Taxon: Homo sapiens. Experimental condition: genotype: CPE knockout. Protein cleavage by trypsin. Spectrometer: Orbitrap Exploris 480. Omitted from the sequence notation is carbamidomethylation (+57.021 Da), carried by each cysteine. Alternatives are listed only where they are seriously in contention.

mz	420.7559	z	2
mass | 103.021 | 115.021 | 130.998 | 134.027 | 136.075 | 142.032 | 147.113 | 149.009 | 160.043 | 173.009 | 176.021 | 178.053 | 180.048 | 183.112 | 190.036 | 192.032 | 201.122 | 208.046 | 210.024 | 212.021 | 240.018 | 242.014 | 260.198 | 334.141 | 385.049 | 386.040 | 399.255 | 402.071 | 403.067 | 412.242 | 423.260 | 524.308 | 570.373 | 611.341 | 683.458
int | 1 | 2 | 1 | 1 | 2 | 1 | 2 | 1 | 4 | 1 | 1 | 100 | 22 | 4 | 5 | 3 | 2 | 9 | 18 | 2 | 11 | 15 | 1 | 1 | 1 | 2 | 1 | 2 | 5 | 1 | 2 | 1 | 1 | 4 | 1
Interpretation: [+43.0058]-NLARVPK (confidence 0.40)
Observed mass: 839.497 Da
Interpreted peaks:
- y1, 147.113
- y5, 570.373
- y6, 683.458
- parent-NH3++, 412.242